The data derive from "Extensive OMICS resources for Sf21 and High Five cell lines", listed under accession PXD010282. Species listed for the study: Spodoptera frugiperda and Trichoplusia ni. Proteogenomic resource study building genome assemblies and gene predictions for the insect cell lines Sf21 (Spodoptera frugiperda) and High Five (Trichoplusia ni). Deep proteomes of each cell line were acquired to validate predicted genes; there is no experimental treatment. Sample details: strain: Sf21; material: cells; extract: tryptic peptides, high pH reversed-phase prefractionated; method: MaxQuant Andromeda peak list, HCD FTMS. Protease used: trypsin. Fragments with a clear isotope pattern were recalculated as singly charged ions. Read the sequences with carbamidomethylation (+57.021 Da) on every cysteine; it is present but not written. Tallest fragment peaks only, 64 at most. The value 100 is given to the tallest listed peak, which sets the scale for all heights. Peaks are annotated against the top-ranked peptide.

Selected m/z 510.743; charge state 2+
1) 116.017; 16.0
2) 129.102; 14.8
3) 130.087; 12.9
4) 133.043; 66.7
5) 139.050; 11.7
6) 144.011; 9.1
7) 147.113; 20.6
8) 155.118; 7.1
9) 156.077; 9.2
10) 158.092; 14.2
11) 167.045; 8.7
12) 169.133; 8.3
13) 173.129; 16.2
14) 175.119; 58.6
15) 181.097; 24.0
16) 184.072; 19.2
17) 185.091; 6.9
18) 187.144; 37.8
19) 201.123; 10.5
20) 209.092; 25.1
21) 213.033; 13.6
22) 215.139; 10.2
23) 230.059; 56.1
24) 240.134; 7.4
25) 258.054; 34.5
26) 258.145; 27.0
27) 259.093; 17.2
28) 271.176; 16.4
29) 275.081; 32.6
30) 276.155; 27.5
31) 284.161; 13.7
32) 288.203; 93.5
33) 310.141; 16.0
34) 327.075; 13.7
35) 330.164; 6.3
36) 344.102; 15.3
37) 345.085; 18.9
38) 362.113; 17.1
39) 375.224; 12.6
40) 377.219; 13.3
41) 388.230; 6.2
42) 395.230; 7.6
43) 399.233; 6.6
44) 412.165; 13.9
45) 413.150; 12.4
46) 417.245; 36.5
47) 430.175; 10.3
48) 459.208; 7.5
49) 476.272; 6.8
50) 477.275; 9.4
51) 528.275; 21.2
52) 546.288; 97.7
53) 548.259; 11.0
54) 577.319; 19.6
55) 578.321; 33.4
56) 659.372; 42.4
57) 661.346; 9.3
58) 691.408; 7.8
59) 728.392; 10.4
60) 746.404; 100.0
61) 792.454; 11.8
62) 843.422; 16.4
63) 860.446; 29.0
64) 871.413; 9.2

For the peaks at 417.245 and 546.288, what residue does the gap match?
They sit 129.043 apart, and that matches glutamate (E) (residue mass 129.043).

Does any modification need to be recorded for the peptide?
The answer is no.

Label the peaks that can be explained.
133.043 -> a(1); 158.092 -> y(1)-NH3; 173.129 -> int(SI-CO); 175.119 -> y(1); 201.123 -> int(SI); 258.054 -> b(2)-NH3; 259.093 -> int(EE); 271.176 -> y(2)-NH3; 275.081 -> b(2); 288.203 -> y(2); 330.164 -> int(SIE); 344.102 -> b(3)-H2O; 345.085 -> b(3)-NH3; 362.113 -> b(3); 399.233 -> y(3)-H2O; 417.245 -> y(3); 459.208 -> int(SIEE); 528.275 -> y(4)-H2O; 546.288 -> y(4); 659.372 -> y(5); 728.392 -> y(6)-H2O; 746.404 -> y(6); 843.422 -> y(7)-NH3; 860.446 -> y(7)

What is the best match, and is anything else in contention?
* CNSIEEIR | near certain, 99%

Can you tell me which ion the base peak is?
m/z 746.404 is identified as y(6), representing the last 6 residues (SIEEIR), charge 1+.